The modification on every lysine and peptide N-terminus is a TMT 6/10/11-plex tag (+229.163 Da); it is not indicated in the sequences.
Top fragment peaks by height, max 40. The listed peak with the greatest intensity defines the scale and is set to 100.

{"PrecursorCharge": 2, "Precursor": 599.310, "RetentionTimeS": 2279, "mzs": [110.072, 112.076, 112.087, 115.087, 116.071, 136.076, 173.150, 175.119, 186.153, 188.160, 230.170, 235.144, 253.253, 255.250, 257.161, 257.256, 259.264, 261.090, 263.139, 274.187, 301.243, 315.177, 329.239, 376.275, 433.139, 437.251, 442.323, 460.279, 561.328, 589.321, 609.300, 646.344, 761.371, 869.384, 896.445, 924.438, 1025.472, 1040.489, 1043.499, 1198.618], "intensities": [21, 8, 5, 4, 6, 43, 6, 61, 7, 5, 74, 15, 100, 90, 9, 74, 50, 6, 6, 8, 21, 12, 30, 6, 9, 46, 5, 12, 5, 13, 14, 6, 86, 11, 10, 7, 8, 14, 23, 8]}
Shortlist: {"VMEGDYVR": "99%"}
Elemental formula: C49[13C]4H85N12[15N]O16S
Calculated monoisotopic mass: 1196.6062 Da
Protein match: arginase (KIW84_076429, A0A9D4VY69)
Position in protein: 204-211
Precursor neutral mass: 1196.605 Da
Labelled peaks: immonium R-NH3 at 112.09, immonium Y at 136.08, y1 at 175.12, cleaved tag at 230.17, y2-NH3 at 257.16, y2 at 274.19, a1 at 301.24, b1 at 329.24, int MEGD at 433.14, y3 at 437.25, b2 at 460.28, a3 at 561.33, b3 at 589.32, y5 at 609.30, b4 at 646.34, b5 at 761.37, y7 at 869.38, a6 at 896.45, b6 at 924.44

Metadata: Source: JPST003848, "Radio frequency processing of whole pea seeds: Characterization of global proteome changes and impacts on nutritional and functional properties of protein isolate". Sample origin: Lathyrus oleraceus subsp. oleraceus. Recorded for this sample: material: seed protein isolate. The sample was digested using trypsin. The data come from Q Exactive.